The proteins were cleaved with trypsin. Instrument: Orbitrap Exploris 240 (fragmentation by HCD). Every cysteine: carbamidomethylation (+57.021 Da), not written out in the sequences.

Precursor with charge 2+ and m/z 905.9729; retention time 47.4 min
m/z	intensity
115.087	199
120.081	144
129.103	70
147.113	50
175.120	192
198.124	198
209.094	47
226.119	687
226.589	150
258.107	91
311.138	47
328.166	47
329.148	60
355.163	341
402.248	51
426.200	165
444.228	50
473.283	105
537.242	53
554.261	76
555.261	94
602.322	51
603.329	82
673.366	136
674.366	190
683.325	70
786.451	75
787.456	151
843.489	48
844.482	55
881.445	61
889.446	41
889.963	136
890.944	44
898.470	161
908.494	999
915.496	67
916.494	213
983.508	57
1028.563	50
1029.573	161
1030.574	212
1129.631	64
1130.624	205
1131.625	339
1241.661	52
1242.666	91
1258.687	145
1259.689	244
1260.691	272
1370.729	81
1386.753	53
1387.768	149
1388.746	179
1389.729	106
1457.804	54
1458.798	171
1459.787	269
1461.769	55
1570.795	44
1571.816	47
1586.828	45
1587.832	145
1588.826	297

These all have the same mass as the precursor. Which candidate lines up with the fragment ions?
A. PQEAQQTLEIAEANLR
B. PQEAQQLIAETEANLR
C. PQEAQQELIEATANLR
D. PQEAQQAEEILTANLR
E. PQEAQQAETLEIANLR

Candidate A: PQEAQQTLEIAEANLR.

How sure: 0.99
Ions assigned:
175.120,y1
198.124,a2
209.094,b2-NH3
226.119,b2
311.138,int QEA-H2O
329.148,int QEA
355.163,b3
402.248,y3
426.200,b4
473.283,y4
554.261,b5
602.322,y5
673.366,y6
786.451,y7
898.470,y8-NH3
915.496,y8
1129.631,y10